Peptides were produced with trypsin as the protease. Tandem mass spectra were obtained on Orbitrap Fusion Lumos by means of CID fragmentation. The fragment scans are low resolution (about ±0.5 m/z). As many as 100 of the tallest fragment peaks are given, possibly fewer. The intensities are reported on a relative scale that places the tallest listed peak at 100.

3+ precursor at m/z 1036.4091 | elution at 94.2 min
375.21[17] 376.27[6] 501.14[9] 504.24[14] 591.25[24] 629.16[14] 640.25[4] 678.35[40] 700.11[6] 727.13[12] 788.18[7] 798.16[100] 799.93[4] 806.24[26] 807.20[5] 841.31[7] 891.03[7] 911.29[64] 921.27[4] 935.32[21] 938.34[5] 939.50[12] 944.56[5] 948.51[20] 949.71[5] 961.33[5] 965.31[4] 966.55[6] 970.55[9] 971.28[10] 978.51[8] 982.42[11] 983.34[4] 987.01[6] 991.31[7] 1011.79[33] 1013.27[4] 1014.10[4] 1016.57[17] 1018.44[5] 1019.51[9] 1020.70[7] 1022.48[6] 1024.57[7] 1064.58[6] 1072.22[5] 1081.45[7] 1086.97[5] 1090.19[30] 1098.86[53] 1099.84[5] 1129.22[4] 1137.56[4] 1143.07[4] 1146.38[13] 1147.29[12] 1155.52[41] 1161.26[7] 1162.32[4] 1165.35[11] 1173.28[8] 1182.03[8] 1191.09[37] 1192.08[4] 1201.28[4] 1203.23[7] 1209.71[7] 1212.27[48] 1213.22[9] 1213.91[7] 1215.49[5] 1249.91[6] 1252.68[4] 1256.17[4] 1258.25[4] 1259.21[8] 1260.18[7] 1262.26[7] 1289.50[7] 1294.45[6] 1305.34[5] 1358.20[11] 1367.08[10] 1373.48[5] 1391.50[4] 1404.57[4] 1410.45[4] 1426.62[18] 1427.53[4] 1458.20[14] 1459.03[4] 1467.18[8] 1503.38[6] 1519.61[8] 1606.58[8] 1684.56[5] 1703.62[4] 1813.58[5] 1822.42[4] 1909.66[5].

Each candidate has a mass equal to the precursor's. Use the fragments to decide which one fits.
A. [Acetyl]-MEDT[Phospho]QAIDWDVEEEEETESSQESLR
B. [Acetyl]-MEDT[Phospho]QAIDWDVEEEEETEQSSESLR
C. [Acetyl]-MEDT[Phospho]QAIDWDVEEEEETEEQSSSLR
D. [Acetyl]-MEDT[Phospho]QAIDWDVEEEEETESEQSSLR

Result: B, [Acetyl]-MEDT[Phospho]QAIDWDVEEEEETEQSSESLR.

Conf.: 0.99
Annotated peaks:
* 375.21 = y3
* 376.27 = y3+i
* 501.14 = b4-98
* 504.24 = y4
* 591.25 = y5
* 629.16 = b5-98
* 678.35 = y6
* 700.11 = b6-98
* 727.13 = b5
* 798.16 = b6
* 806.24 = y7
* 807.20 = y7+i
* 841.31 = y14^2
* 891.03 = y15^2
* 911.29 = b7
* 935.32 = y8
* 939.50 = y16-18^2
* 948.51 = y16^2
* 1018.44 = y9-18
* 1019.51 = y9-17
* 1020.70 = y9-17+i
* 1086.97 = b17^2
* 1098.86 = y18^2
* 1146.38 = y19-18^2
* 1155.52 = y19^2
* 1165.35 = y10
* 1182.03 = y20-18^2
* 1191.09 = y20^2
* 1212.27 = b9
* 1213.22 = b9+i
* 1215.49 = b19^2
* 1294.45 = y11
* 1358.20 = b22-18^2
* 1367.08 = b22^2
* 1410.45 = b23^2
* 1426.62 = b11
* 1427.53 = b11+i
* 1458.20 = b24-18^2
* 1467.18 = b24^2
* 1684.56 = b13
* 1813.58 = b14